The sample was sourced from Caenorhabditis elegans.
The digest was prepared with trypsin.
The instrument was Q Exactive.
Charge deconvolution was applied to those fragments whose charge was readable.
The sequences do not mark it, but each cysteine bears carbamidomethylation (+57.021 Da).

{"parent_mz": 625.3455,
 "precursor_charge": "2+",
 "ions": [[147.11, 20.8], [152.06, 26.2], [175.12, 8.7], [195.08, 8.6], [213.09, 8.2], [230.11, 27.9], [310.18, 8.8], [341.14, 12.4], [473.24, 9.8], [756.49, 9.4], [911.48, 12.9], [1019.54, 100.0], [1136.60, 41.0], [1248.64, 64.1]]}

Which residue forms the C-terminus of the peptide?
Residue: lysine (K).

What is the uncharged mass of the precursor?
Taking the proton mass 1.00728 off the m/z and then multiplying by 2 gives 1248.676 Da.

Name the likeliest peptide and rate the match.
LPQDLPIYYK - confident, 99%

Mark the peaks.
| m/z | ion |
|---|---|
| 147.11 | y1 |
| 310.18 | y2 |
| 341.14 | internal PQD |
| 473.24 | y3 |
| 911.48 | y7 |
| 1136.60 | y9 |

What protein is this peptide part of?
DNA primase small subunit (pri-1, P34471), residues 8 to 17; number of other genes with the same peptide: 1.

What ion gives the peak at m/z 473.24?
mz=473.24; ion=y3; description=the last 3 residues (YYK), charge 1+